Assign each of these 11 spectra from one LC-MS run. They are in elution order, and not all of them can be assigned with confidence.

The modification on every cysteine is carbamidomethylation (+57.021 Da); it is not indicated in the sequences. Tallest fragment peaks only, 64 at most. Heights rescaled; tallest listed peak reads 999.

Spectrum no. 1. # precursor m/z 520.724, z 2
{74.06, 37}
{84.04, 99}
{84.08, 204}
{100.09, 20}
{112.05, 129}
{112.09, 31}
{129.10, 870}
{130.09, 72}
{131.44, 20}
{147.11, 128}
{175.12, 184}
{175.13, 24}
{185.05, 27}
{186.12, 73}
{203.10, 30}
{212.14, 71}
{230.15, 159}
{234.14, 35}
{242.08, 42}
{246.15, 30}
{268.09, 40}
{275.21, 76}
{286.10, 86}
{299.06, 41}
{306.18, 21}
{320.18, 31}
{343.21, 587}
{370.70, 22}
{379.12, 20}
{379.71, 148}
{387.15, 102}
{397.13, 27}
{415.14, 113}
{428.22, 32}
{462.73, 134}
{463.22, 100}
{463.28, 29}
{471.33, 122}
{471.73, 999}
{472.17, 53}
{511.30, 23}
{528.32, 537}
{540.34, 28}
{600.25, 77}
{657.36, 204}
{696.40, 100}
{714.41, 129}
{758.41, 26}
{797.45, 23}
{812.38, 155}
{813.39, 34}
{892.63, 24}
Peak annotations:
- y1, 175.12
- y2, 246.15
- y3, 343.21
- y5, 528.32
- y6, 657.36
- y7, 758.41
- y7++, 379.71
- y5-NH3, 511.30
- y6-H2O++, 320.18
- y7-H2O++, 370.70
- y8-H2O++, 428.22
- b2-H3PO4, 185.05
- b3-H3PO4, 286.10
- b4-H3PO4, 415.14
- b5-H3PO4, 472.17
- b6-H3PO4, 600.25
- parent-H3PO4++, 471.73
- internal GK, 186.12
- imm(T), 74.06
- imm(E-H2O), 84.04
- imm(K-NH3), 84.08
- imm(R-NH3), 112.09
Likeliest peptide: S(+79.97)DTEGKPAR
Confidence in the match: 98%
Other contenders: none

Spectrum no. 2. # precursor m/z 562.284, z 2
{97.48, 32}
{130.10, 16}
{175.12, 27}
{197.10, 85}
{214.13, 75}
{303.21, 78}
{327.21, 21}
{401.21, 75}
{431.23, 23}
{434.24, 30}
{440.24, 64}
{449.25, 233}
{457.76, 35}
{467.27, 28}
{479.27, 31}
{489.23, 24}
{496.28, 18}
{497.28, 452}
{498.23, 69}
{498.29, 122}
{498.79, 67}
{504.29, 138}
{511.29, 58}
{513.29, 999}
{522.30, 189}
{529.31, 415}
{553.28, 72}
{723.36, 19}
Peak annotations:
- y2, 303.21
- y4, 529.31
- b2, 214.13
- b3, 327.21
- b8++, 489.23
- y4-H2O, 511.29
- b2-NH3, 197.10
- b5-H3PO4, 497.28
- b8-H3PO4++, 440.24
- parent-H3PO4++, 513.29
- parent-H2O++, 553.28
Likeliest peptide: GRIST(+79.97)PERK
Confidence in the match: 90%
Other contenders: GRIS(+79.97)TPERK, probability 5%
The peaks do not settle the modification site.

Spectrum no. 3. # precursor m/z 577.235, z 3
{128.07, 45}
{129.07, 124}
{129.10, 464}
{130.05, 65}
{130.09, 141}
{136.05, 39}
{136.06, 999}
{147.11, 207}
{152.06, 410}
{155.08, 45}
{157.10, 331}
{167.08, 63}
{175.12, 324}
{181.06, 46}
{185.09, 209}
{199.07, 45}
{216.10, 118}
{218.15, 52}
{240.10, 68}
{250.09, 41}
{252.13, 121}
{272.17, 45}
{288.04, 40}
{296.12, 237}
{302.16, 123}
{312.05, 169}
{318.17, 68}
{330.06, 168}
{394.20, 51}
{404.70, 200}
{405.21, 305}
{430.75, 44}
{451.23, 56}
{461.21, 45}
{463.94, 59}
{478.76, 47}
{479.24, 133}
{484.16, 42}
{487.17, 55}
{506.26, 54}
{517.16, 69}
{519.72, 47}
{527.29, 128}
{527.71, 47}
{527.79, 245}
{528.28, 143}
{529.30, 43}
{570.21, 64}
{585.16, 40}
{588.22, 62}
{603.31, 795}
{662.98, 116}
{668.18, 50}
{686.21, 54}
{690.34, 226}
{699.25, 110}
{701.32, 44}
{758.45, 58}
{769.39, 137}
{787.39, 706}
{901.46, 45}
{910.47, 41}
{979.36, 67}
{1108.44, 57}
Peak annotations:
- y1, 147.11
- y4, 318.17
- y5, 405.21
- y6, 506.26
- y7, 603.31
- y7++, 302.16
- y8, 690.34
- y9, 787.39
- y9++, 394.20
- b2, 216.10
- b5, 585.16
- b6, 686.21
- y1-H2O, 129.10
- y1-NH3, 130.09
- y9-H2O, 769.39
- b2-NH3, 199.07
- b5-H3PO4, 487.17
- b6-H3PO4, 588.22
Likeliest peptide: SQS(+79.97)SDTEQPSPTSGGGK
Confidence in the match: 50%
Other contenders: SQSS(+79.97)DTEQPSPTSGGGK, probability 40%; SQSSDT(+79.97)EQPSPTSGGGK, probability 5%
The peaks do not settle the modification site.

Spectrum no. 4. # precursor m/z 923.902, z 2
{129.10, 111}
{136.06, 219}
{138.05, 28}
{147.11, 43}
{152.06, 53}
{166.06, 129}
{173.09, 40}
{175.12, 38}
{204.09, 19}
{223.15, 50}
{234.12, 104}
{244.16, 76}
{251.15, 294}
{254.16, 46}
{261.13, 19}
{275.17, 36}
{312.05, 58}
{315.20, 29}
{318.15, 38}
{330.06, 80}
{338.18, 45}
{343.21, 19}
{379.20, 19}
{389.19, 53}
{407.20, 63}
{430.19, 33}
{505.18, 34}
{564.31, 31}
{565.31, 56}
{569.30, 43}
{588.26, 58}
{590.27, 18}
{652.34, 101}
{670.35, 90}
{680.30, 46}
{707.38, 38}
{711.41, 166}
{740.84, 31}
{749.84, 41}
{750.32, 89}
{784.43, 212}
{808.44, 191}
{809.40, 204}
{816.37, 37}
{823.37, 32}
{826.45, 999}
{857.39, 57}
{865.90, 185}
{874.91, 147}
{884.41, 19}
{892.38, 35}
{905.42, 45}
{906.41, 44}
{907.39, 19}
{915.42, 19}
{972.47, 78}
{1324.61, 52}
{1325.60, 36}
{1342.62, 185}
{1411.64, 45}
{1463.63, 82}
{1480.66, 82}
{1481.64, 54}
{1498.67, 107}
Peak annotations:
- y1, 147.11
- y2, 275.17
- y5, 590.27
- y7, 816.37
- y8, 972.47
- y12, 1342.62
- b2, 251.15
- b3, 338.18
- b4, 505.18
- y1-H2O, 129.10
- y12-H2O, 1324.61
- y12-NH3, 1325.60
- y13-H3PO4, 1411.64
- y14-H3PO4, 1498.67
- y14-H3PO4++, 749.84
- b4-H3PO4, 407.20
- a2, 223.15
- parent-H3PO4++, 874.91
Likeliest peptide: IHSS(+79.97)PSADRPEGEEQK
Confidence in the match: 99%
Other contenders: none

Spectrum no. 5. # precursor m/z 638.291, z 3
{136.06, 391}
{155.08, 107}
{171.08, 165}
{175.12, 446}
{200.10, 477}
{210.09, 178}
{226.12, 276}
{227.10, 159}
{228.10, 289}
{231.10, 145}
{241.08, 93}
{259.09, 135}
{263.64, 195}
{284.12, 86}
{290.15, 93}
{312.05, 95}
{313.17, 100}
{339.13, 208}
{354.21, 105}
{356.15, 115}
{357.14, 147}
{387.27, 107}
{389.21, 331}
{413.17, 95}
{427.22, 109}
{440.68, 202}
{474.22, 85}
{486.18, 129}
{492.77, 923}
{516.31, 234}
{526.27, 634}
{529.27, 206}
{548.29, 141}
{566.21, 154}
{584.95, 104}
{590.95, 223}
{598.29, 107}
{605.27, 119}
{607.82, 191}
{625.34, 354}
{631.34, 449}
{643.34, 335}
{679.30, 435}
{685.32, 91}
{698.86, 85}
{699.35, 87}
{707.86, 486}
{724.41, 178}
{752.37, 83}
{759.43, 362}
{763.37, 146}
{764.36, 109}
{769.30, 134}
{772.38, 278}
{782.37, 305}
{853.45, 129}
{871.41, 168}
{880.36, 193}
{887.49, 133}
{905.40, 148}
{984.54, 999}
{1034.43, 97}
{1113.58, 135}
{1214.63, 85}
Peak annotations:
- y1, 175.12
- y3, 387.27
- y4, 516.31
- y5, 631.34
- y6, 759.43
- y7, 887.49
- y8, 984.54
- y8++, 492.77
- y9, 1113.58
- y10, 1214.63
- y10++, 607.82
- y11++, 643.34
- y12++, 707.86
- y13++, 772.38
- y9-H2O++, 548.29
- y12-H2O++, 698.86
- b2-H3PO4, 171.08
- internal PQ, 226.12
- internal EP, 227.10
- internal TE, 231.10
- internal EE-H2O, 241.08
- internal EE, 259.09
- internal PQK, 354.21
- y12-H2O++ isotope, 699.35
Likeliest peptide: TS(+79.97)TEEATEPQKDEVLR
Confidence in the match: 65%
Other contenders: T(+79.97)STEEATEPQKDEVLR, probability 30%
The peaks do not settle the modification site.

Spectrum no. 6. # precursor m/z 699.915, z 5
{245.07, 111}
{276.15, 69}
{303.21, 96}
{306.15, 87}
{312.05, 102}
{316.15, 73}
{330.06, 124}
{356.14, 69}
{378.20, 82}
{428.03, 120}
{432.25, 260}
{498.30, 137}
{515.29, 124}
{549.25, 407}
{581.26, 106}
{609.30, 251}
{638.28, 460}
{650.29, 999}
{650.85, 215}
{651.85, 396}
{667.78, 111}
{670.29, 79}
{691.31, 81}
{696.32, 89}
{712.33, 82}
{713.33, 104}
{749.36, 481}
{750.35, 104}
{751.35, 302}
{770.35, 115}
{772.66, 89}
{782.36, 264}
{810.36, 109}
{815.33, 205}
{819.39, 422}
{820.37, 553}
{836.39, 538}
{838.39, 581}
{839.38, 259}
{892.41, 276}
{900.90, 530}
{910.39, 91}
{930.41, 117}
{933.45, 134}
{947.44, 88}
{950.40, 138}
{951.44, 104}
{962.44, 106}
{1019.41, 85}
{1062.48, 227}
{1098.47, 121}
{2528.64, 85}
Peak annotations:
- y4, 432.25
- y9, 819.39
- y10, 947.44
- y11, 1062.48
- y15++, 782.36
- y23+++, 815.33
- b3, 306.15
- b7, 751.35
- b8, 838.39
- y10-NH3, 930.41
- b8-H2O, 820.37
- b9-H2O, 933.45
- parent-H2O^5, 696.32
Likeliest peptide: APHWTSASLTEAAAHPHS(+79.97)PEM(+15.99)KDQGGSGEGLSR
Confidence in the match: 65%
Other contenders: APHWTSASLT(+79.97)EAAAHPHSPEM(+15.99)KDQGGSGEGLSR, probability 20%; other, probability 15%
The peaks do not settle the modification site.

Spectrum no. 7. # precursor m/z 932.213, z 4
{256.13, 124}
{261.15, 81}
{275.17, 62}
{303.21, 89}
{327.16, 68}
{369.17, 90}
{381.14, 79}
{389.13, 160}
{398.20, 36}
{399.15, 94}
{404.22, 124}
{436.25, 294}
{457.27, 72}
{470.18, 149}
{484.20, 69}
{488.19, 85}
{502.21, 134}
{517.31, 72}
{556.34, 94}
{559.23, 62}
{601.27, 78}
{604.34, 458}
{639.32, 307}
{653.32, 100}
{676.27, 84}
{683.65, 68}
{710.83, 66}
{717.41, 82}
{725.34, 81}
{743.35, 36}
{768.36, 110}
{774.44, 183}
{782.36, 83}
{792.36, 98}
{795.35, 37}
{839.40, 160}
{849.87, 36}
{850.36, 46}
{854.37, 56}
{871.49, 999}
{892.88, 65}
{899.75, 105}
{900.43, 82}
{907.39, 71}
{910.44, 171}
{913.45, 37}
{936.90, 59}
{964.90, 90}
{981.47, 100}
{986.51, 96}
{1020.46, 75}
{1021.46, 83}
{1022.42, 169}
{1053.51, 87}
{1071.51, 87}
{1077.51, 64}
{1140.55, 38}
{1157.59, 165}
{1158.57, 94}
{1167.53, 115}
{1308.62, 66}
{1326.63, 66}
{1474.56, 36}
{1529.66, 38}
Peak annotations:
- y3, 404.22
- y4, 517.31
- y5, 604.34
- y6, 717.41
- y7, 774.44
- y8, 871.49
- y8++, 436.25
- y9, 986.51
- y11, 1157.59
- y22+++, 768.36
- b5, 502.21
- b7, 743.35
- b9, 913.45
- b11, 1071.51
- b14, 1326.63
- y11-NH3, 1140.55
- b5-H2O, 484.20
- b7-H2O, 725.34
- b8-H2O, 782.36
- b11-H2O, 1053.51
- b14-H2O, 1308.62
- internal GTP, 256.13
- internal PES(+79.97)PGK, 676.27
Likeliest peptide: EEGVSQLGLGTPSAPES(+79.97)PGKPVSGVQGNDPGISLTQR
Confidence in the match: 75%
Other contenders: EEGVSQLGLGTPSAPESPGKPVS(+79.97)GVQGNDPGISLTQR, probability 10%; other, probability 15%
The peaks do not settle the modification site.

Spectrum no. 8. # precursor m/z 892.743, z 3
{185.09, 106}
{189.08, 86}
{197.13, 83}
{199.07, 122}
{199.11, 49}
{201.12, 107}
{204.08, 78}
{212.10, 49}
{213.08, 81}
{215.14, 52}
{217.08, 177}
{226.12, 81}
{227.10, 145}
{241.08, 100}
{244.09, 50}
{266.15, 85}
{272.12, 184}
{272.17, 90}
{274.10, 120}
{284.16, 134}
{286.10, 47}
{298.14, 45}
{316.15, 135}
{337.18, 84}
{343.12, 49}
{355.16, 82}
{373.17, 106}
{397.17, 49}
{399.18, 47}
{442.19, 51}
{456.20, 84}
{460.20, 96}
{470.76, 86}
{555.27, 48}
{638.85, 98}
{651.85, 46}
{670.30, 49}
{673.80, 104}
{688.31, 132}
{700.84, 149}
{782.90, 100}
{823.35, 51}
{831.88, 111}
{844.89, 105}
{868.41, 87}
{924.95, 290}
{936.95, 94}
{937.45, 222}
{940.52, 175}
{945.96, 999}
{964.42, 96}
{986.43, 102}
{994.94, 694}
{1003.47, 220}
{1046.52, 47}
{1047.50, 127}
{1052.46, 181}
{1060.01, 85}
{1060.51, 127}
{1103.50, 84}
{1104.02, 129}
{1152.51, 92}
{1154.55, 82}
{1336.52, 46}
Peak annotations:
- y4++, 298.14
- y12++, 700.84
- y14++, 831.88
- y17++, 994.94
- y18++, 1052.46
- y20++, 1152.51
- b3, 272.12
- b4, 373.17
- b5, 460.20
- b7, 688.31
- y12-H3PO4++, 651.85
- y14-H3PO4++, 782.90
- y17-H3PO4++, 945.96
- y17-NH3++, 986.43
- y18-H3PO4++, 1003.47
- y19-H3PO4++, 1060.01
- b4-H2O, 355.16
- b5-H2O, 442.19
- b6-H2O, 555.27
- b7-H2O, 670.30
- internal SP, 185.09
- internal TS, 189.08
- internal DT-H2O, 199.07
- internal SL, 201.12
- internal PN, 212.10
- internal DP, 213.08
- internal DT, 217.08
- internal GDT, 274.10
- internal SLD, 316.15
- y19-H3PO4++ isotope, 1060.51
Likeliest peptide: VGDTSLDPNDFDFTVTGRGSPS(+79.97)RR
Confidence in the match: 60%
Other contenders: VGDTSLDPNDFDFTVTGRGS(+79.97)PSRR, probability 20%; other, probability 20%
The peaks do not settle the modification site.

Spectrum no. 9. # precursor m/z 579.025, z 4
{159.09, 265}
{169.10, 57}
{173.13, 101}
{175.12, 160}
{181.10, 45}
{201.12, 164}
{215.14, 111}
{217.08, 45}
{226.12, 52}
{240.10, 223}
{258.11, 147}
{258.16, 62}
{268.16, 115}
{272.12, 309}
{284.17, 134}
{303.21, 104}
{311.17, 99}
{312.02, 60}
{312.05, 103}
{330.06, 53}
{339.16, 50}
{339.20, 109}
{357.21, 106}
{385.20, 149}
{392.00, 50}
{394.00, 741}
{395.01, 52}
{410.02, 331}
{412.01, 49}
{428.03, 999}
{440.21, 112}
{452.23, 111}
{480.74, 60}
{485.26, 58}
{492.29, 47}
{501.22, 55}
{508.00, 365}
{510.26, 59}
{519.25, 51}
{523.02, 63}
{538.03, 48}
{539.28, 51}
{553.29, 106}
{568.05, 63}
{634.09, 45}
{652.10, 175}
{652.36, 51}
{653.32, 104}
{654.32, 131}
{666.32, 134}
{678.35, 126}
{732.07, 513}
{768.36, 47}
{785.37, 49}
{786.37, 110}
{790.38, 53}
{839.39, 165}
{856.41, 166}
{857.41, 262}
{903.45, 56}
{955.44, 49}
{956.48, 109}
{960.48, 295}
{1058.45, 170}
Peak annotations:
- y2, 284.17
- y4, 510.26
- y8++, 501.22
- y9, 1058.45
- b3, 272.12
- b4, 385.20
- b6, 553.29
- b7, 652.36
- y6-H3PO4, 678.35
- y8-H3PO4++, 452.23
- y9-H3PO4, 960.48
- y9-H3PO4++, 480.74
- a4, 357.21
- internal PAV, 268.16
- internal PAVA, 339.20
- imm(W), 159.09
Likeliest peptide: AAEIPAVASCWVGPQVS(+79.97)PEHK
Confidence in the match: 90%
Other contenders: none

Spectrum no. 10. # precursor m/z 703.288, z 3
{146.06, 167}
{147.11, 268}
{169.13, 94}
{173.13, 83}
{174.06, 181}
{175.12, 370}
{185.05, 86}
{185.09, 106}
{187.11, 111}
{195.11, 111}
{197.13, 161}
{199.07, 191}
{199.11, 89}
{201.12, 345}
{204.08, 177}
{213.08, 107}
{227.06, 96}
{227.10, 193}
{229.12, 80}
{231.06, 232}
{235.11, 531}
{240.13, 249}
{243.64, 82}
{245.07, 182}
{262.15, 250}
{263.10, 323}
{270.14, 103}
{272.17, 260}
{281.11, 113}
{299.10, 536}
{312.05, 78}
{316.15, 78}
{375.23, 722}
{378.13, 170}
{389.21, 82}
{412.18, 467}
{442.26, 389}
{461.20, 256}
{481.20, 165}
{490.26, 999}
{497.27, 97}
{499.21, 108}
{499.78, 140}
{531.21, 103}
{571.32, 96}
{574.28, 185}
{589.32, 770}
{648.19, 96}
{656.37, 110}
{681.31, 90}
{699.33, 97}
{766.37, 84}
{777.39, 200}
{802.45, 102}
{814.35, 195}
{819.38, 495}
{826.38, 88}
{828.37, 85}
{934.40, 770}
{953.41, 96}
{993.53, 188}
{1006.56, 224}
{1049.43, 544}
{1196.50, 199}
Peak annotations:
- y1, 175.12
- y2, 262.15
- y3, 375.23
- y4, 490.26
- y5, 589.32
- y7, 819.38
- y8, 934.40
- y9, 1049.43
- y10, 1196.50
- y5-H2O, 571.32
- b3-H2O, 299.10
- b4-H2O, 412.18
- b5-H2O, 499.21
- b7-H3PO4, 699.33
- b8-H3PO4, 814.35
- internal SL-CO, 173.13
- internal SL, 201.12
- internal LD, 229.12
- internal DD, 231.06
- internal DF-CO, 235.11
- internal DF, 263.10
- internal DSL, 316.15
- internal DFD, 378.13
Likeliest peptide: NDSLSS(+79.97)LDFDDDDVDLSR
Confidence in the match: 65%
Other contenders: NDS(+79.97)LSSLDFDDDDVDLSR, probability 20%; NDSLS(+79.97)SLDFDDDDVDLSR, probability 5%
The peaks do not settle the modification site.

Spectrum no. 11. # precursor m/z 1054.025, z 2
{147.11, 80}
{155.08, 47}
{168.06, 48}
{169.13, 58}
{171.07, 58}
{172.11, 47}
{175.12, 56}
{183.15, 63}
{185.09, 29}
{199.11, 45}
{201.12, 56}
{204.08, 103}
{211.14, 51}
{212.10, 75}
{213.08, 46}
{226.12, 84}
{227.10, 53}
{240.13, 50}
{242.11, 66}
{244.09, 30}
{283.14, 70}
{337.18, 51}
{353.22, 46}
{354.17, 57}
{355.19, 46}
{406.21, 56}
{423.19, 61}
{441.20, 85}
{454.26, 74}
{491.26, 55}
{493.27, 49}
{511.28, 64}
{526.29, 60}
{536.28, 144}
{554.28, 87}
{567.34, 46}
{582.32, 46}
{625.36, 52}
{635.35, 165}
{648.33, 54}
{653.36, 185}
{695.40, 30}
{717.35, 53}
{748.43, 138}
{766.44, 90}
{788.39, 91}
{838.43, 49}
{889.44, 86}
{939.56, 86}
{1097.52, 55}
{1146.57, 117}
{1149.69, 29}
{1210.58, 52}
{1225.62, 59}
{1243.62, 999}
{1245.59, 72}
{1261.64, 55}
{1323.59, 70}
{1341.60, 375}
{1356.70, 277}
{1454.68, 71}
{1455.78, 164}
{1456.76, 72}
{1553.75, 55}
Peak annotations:
- y1, 147.11
- y3, 406.21
- y5, 648.33
- y12, 1341.60
- y13, 1454.68
- y14, 1553.75
- b5, 354.17
- b6, 441.20
- b7, 554.28
- b8, 653.36
- b9, 766.44
- y6-H3PO4, 717.35
- y7-H3PO4, 788.39
- y8-H3PO4, 889.44
- y11-H3PO4, 1146.57
- y12-H3PO4, 1243.62
- y12-H2O, 1323.59
- y13-H3PO4, 1356.70
- y14-H3PO4, 1455.78
- b6-H2O, 423.19
- b7-H2O, 536.28
- b8-H2O, 635.35
- b9-H2O, 748.43
- a3, 172.11
- a7, 526.29
- a8, 625.36
- internal GP, 155.08
- internal LP-CO, 183.15
- internal SL, 201.12
- internal LP, 211.14
- internal GPG, 212.10
- internal AGP, 226.12
- internal PGS, 242.11
- internal AGPG, 283.14
- internal PGSL, 355.19
- internal PGSLV, 454.26
- internal PGSLVL, 567.34
Likeliest peptide: AAGPGSLVLPGSLTAS(+79.97)LECVK
Confidence in the match: 98%
Other contenders: none

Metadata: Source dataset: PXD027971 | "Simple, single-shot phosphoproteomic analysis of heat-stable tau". The study's record names Macaca mulatta and Rattus norvegicus. Peptides were generated by digestion with trypsin. The measurements were made on Q Exactive.